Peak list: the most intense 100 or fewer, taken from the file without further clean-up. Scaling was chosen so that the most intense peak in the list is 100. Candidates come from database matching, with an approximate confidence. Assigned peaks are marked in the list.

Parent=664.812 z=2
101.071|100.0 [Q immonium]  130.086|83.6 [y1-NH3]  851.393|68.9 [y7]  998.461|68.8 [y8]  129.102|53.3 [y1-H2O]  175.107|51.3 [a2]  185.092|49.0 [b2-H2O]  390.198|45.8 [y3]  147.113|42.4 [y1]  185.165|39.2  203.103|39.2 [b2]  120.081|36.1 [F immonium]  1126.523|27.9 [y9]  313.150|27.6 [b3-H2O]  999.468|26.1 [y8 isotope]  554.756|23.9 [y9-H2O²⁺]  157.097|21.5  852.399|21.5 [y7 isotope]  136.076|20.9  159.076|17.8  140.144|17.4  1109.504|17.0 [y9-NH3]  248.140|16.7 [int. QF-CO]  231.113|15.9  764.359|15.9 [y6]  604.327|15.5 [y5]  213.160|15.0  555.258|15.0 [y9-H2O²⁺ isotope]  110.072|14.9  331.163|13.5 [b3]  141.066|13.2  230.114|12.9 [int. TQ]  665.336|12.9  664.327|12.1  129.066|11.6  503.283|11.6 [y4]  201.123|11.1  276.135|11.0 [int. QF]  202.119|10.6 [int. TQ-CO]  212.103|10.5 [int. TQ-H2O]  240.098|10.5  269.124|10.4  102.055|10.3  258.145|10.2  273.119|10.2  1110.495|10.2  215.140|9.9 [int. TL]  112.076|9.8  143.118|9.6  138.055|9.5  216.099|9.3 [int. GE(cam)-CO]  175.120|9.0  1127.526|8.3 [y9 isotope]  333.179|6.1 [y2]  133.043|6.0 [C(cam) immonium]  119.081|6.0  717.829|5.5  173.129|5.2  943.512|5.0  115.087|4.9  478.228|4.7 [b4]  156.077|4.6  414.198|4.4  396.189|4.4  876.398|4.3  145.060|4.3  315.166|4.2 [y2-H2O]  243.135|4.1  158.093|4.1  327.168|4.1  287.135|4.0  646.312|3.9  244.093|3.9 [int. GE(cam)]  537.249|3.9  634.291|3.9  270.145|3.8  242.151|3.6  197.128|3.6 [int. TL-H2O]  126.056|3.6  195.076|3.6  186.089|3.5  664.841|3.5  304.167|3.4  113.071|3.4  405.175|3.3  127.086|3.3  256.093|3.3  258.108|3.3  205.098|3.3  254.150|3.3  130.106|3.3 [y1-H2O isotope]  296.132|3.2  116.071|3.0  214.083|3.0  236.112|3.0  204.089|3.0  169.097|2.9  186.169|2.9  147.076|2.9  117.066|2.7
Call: TTQFSC(cam)TLGE(cam)K
Estimated confidence: strong, 90%
Also possible: none found
Modified residues: carbamidomethylation on C6 and carbamidomethylation on E10
Chemical formula: C55H89N15O21S
Explained intensity: 67%
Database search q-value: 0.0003
Species: Homo sapiens
Neutral mass: 1327.609 Da
Residues whose order the peaks leave open: none

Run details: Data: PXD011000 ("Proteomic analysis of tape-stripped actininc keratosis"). Organism: Homo sapiens. Experimental condition: material: skin stratum corneum (tape strip); clinical group: actinic keratosis lesion. Protease: trypsin. Fragment spectra were generated by HCD and measured on Q Exactive.